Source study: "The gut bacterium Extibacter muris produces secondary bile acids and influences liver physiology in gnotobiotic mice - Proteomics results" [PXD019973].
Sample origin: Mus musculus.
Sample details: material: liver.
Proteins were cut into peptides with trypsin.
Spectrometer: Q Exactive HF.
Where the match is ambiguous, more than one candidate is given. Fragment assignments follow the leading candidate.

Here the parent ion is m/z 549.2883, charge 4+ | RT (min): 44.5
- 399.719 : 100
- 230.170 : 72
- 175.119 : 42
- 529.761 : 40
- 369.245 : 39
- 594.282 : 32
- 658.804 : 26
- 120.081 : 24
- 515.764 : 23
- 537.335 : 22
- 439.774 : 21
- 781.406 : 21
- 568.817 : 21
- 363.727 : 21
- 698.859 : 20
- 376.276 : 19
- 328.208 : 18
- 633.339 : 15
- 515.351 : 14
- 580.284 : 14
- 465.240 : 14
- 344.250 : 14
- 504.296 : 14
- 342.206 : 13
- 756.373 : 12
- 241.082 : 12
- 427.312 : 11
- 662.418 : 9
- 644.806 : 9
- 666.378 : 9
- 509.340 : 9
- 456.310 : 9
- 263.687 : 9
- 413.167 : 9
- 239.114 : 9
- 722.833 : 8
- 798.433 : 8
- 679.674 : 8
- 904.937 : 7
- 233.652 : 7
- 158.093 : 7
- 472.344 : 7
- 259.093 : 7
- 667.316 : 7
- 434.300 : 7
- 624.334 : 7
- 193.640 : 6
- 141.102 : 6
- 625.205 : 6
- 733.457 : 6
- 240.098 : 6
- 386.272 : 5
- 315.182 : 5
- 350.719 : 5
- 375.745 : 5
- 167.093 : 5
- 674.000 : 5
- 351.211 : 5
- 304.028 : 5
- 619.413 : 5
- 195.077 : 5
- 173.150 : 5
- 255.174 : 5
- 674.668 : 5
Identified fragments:
- 175.119: y1 +R
- 375.745: y4++ +AFK[+229.1629]
- 439.774: y5++ +Q
- 504.296: y6++ +E
- 568.817: y7++ +E
- 633.339: y8++ +E
- 698.859: y9++ +M
- 756.373: y10++ +D
- 904.937: y13++ +PAE
- 386.272: b1 +[+229.1629]-R
- 193.640: b1++
- 342.206: b4++ +PAE
- 798.433: b5 +D
- 399.719: b5++
- 465.240: b6++ +M
- 529.761: b7++ +E
- 594.282: b8++ +E
- 658.804: b9++ +E
- 722.833: b10++ +Q
- 158.093: y1-NH3
- 515.351: y2-NH3
- 662.418: y3-NH3
- 733.457: y4-NH3
- 624.334: y8-H2O++
- 233.652: b2-NH3++
- 537.335: b3-NH3
- 666.378: b4-NH3
- 781.406: b5-NH3
- 241.082: int. EE-H2O
- 259.093: int. EE
- 413.167: int. PAED
- 120.081: Imm-F
- 230.170: cleaved tag
ID: [+229.1629]-RPAEDMEEEQAFK[+229.1629]R
Certainty: 99%
Precursor mass error: -0.6 ppm
Backbone bonds with an ion: 9 of 13
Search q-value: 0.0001
Organism: Mus musculus
Measured neutral mass: 2193.124 Da
Residues whose order the peaks leave open: P2-E4, A11-K13